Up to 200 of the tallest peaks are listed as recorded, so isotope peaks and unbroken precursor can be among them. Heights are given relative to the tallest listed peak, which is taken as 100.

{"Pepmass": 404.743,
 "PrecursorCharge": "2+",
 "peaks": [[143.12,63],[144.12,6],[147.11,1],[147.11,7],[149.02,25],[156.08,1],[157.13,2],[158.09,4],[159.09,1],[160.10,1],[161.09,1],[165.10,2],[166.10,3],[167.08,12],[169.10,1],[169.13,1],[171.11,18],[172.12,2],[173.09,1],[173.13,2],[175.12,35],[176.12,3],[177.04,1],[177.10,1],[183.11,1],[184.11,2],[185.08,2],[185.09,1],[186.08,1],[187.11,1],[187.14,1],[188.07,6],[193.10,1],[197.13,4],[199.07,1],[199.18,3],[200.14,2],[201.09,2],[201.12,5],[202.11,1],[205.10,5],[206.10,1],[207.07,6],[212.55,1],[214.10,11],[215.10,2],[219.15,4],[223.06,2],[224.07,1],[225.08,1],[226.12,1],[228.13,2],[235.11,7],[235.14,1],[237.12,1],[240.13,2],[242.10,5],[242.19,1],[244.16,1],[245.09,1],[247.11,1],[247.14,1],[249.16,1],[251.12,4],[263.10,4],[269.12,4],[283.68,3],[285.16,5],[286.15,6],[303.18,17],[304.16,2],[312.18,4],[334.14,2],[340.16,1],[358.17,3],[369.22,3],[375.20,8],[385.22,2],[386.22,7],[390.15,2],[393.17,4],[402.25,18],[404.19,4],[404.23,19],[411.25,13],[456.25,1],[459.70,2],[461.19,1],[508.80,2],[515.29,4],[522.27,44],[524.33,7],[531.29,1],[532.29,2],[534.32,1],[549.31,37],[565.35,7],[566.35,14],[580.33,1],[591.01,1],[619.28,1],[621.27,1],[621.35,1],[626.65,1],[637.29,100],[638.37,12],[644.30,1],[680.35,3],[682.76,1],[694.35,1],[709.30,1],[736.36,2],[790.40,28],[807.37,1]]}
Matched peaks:
ion	m/z
y1 +R	175.12
y2 +H	312.18
y3 +V	411.25
y4 +I	524.33
y5 +N	638.37
b2 +GL	171.11
b3 +N	285.16
y1-NH3	158.09
y5-NH3	621.35
a2	143.12
a2 isotope	144.12
b2 isotope	172.12
y1 isotope	176.12
Putative IDs:
1. GLNIVHR, 0.99
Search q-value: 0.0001; From protein: Testis-expressed protein 30 (Tex30, Q3TUU5); Protein positions: 68-74; Organism: Mus musculus; Residues the ladder does not order: G1-L2

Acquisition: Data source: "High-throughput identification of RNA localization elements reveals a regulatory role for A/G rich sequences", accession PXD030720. Sample organism: Mus musculus. The study identifies RNA sequence elements in mouse 3′ UTRs that direct transcripts to neurites, using a massively parallel reporter assay in neuronal cell lines. Proteins binding the identified localization elements were found by pull-down with desthiobiotinylated RNA probes from lysates of differentiated CAD or N2a cells, followed by LC-MS/MS. Experimental condition: material: RNA pull-down eluate from differentiated neuronal cell lysate; extract: desthiobiotinylated RNA affinity purification. Enzyme used for proteolysis: trypsin. The instrument used was Q Exactive HF. The software merged each recognised isotope cluster into one peak at charge 1.